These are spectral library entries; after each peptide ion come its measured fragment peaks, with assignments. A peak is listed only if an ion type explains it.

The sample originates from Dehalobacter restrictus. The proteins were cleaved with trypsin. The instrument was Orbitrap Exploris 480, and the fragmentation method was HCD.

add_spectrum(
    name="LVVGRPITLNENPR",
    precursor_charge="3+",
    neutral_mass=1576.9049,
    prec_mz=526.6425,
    mz_values=np.array([112.087, 175.119, 183.149, 185.165, 211.144, 212.103, 213.160, 244.093, 255.146, 272.173, 313.200, 358.136, 386.215, 629.300, 633.849, 674.872, 683.383, 732.917, 742.383, 843.431, 1053.568]),
    intensity_values=np.array([2, 5, 6, 42, 6, 2, 13, 7, 5, 4, 7, 3, 4, 7, 16, 6, 100, 22, 3, 4, 16]),
    ann=["imm(R-17)", "y1", "internal PI-28", "a2", "internal PI", "internal NP", "b2", "internal NE", "y2-17", "y2", "internal VGR", "internal NEN", "y3", "y5", "y11^2", "y12-17^2", "y12^2", "y13^2", "y6", "y7", "y9"]
)
Match probability: 99%